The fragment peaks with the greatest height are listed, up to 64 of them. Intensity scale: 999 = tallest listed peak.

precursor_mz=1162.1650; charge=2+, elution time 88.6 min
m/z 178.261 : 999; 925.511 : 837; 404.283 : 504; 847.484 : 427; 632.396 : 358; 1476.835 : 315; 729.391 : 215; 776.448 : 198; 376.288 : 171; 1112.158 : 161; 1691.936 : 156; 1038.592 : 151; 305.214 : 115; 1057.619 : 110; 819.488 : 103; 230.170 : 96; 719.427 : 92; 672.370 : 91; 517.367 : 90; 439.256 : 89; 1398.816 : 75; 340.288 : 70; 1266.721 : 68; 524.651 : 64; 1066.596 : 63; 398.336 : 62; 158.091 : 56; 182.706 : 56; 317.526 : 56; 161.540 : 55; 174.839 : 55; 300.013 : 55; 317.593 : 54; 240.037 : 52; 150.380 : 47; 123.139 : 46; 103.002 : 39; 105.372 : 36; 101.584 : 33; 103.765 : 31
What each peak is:
* 672.370 = y6
* 729.391 = y7
* 925.511 = y9
* 1038.592 = y10
* 1476.835 = y13
* 1691.936 = y16
* 404.283 = b1
* 517.367 = b2
* 632.396 = b3
* 719.427 = b4
* 776.448 = b5
* 847.484 = b6
* 1057.619 = b8
* 1398.816 = b10
* 158.091 = y1-NH3
* 1066.596 = b18-NH3^2+
* 376.288 = a1
* 819.488 = a6
* 439.256 = int PIK(succ)
* 305.214 = tag ion
ID: (tmtpro)-VLDSGAPIK(succ)IPVGPETLGR
Posterior probability: 0.90
Modifications: a TMTpro tag on the N-terminus and succinylation on K9
Molecular formula: C98[13C]7H176N24[15N]2O32
Matched intensity: 66%
Bond coverage: 11 of 18
Source protein: ATP synthase F(1) complex catalytic subunit beta, mitochondrial (Atp5f1b, P56480)
Location: 125-143

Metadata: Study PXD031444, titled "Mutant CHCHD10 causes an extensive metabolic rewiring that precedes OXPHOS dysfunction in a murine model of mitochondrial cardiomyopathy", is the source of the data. The sample under study is from Mus musculus. Conditions of this sample: material: heart. The proteins were cleaved with trypsin. How were the spectra acquired? On Orbitrap Fusion Lumos, using HCD.